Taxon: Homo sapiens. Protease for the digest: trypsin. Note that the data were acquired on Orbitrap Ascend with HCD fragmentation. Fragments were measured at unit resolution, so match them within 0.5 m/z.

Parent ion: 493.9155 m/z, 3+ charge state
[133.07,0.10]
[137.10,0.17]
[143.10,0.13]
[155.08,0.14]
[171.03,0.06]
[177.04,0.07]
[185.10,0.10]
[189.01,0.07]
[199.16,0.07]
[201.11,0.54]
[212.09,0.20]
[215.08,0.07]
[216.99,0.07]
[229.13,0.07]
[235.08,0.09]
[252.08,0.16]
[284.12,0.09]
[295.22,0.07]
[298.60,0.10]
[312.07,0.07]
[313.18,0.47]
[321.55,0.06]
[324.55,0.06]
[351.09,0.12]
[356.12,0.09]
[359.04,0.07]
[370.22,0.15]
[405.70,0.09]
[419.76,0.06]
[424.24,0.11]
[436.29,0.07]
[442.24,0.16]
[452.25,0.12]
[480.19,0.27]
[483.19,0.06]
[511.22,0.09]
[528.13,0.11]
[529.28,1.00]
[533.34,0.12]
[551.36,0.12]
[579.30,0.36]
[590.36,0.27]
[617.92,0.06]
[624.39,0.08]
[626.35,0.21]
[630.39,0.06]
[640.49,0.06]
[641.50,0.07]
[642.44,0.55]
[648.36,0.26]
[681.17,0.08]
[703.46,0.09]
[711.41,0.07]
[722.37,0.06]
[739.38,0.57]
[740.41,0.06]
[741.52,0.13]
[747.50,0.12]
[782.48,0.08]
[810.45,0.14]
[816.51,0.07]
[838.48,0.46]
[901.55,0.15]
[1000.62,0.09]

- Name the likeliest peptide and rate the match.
  1. DLNHVC(cam)VISETGK(+8)	99%

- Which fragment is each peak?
  y1-H2O	137.10
y1	155.08
a2	201.11
y2	212.09
b2	229.13
y3-H2O	295.22
y3	313.18
y6²⁺	321.55
b6²⁺	370.22
b7²⁺	419.76
y4-H2O	424.24
y4	442.24
a4	452.25
b4	480.19
y5	529.28
a5	551.36
b5	579.30
y6	642.44
b6-NH3	722.37
b6	739.38
b6+i	740.41
y7	741.52
b7	838.48
y8	901.55
y9	1000.62

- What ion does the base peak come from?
  Assignment for m/z 529.28: y5, i.e. the last 5 residues (SETGK), charge 1+.

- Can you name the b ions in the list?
  b2, b4, b5, b6 and b7.

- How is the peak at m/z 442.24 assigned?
  Identity of m/z 442.24: y4 - the last 4 residues (ETGK), charge 1+.

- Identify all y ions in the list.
  y1, y2, y3, y4, y5, y6, y7, y8 and y9.